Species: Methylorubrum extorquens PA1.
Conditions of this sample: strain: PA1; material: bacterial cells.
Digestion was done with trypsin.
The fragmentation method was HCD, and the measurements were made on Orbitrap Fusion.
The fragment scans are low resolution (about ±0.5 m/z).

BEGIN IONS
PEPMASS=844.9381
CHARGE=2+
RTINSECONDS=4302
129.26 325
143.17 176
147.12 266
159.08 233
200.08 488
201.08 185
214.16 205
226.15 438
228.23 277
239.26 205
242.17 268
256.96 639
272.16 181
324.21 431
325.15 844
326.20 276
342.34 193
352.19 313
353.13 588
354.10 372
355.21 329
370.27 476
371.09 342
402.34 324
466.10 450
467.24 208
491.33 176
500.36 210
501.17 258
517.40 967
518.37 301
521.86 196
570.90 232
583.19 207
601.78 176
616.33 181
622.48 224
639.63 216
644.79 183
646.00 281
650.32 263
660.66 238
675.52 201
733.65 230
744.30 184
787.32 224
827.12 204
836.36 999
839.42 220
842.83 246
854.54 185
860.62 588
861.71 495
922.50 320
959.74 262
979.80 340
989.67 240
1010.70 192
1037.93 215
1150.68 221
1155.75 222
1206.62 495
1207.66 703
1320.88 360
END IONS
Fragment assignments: y1-H2O+ = 129.26 | y1+ = 147.12 | b2+ = 200.08 | y2-H2O+ = 228.23 | b3-H2O+ = 239.26 | b3+ = 256.96 | a4+ = 342.34 | b4-H2O+ = 352.19 | b4+ = 370.27 | y4+ = 402.34 | y5-NH3+ = 500.36 | y5+ = 517.40 | y5+ iso1 = 518.37 | y6+ = 616.33 | y12++ = 660.66 | precursor-H2O++ = 836.36 | y8+ = 860.62 | y9+ = 989.67 | b11-NH3+ = 1155.75 | y11+ = 1206.62
Sequences that fit:
1) QAGIIGC(+57.02)EPFVN(+0.98)GVVK - 0.98
Monoisotopic mass: 1687.8603 Da
Precursor mass error: +0.8 ppm
Backbone bonds with an ion: 10 of 15
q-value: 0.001
From protein: tRNA (guanine-N(7)-)-methyltransferase (trmB, A0A2N9ANV7)
Organism: Methylorubrum extorquens
Neutral mass: 1687.862 Da
Order taken from the database: Q1-A2, G6-C7, P9-F10, G13-V15